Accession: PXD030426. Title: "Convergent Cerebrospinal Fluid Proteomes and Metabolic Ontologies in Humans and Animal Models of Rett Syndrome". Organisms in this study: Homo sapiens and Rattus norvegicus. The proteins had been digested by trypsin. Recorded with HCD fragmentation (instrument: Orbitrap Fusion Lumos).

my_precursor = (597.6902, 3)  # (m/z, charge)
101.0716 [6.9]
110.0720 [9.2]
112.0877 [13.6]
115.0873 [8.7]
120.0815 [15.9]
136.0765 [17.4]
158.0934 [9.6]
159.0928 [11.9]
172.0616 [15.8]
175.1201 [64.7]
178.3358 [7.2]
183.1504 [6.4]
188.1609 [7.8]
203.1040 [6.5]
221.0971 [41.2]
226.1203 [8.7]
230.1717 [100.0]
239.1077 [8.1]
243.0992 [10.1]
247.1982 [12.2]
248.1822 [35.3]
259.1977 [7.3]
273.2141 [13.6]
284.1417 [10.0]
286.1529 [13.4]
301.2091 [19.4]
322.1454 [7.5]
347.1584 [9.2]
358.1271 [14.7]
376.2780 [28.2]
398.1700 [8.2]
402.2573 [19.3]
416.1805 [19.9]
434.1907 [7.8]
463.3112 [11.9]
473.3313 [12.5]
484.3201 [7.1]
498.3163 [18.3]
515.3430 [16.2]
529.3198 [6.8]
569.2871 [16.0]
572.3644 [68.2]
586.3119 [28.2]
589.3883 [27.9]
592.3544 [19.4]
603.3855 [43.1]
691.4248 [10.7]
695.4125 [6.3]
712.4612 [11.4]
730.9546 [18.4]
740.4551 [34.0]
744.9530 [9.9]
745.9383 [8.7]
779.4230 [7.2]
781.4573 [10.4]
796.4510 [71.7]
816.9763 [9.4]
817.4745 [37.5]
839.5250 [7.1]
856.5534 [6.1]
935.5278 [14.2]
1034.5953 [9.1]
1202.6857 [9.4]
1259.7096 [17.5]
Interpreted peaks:
mz,ion
175.1201,y1
586.3119,y4
796.4510,y6
695.4125,y12^2
745.9383,y13^2
301.2091,b1
402.2573,b2
515.3430,b3
572.3644,b4
740.4551,b6
839.5250,b7
498.3163,b8^2
603.3855,b10^2
744.9530,b12^2
158.0934,y1-17
286.1529,y2-17
569.2871,y4-17
779.4230,y6-17
935.5278,y7-17
1034.5953,y8-17
1202.6857,y10-17
1259.7096,y11-17
273.2141,a1
712.4612,a6
226.1203,int GPA
284.1417,int PW
101.0716,imm. Q
112.0877,imm. R-17
159.0928,imm. W
230.1717,whole tag
Likeliest peptide: (+229.16)-ATLGPAVRPLPWQR (prob. 0.99)
PTMs: a TMT 6/10/11-plex tag on the N-terminus
Formula: C80[13C]4H136N23[15N]O19
Monoisotopic mass: 1790.0518 Da
Matched intensity: 59%
Bonds covered: 10 of 13
Protein match: Complement factor D (CFD, P00746)
Protein positions: 124-137
Protein's organism: Homo sapiens
Measured neutral mass: 1790.049 Da
Stretches of unproven order: P5-A6, P9-L10, P11-W12